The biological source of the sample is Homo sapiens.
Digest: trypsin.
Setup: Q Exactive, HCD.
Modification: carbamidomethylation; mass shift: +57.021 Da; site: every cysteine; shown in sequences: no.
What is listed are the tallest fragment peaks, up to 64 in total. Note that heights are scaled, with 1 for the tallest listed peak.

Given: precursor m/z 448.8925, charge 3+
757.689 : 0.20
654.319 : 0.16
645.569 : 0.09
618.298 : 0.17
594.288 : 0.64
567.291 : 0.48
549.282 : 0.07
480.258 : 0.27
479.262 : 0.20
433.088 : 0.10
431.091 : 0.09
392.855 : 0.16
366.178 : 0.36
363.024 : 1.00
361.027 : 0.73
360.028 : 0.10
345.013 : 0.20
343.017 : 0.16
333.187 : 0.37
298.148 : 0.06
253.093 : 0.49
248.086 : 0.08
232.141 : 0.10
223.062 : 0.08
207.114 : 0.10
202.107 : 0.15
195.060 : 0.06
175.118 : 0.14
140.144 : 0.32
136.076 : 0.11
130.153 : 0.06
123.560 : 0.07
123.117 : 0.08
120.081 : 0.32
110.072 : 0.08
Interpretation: DHLLDPSSFTGR
Confidence: 0.99
Chemical formula: C58H89N17O20
Calculated mass: 1343.6470 Da
Precursor error: +6.5 ppm
Matched intensity: 47%
From protein: Adenylosuccinate lyase (ADSL, P30566)
Residues: 441-452
Protein's organism: Homo sapiens
Neutral mass: 1343.656 Da
Stretches of unproven order: D1-H2
Assigned peaks: 175.118 is y1; 232.141 is y2; 333.187 is y3; 480.258 is y4; 567.291 is y5; 654.319 is y6; 253.093 is b2; 366.178 is b3; 479.262 is b4; 594.288 is b5; 549.282 is y5-18; 110.072 is Imm-H; 120.081 is Imm-F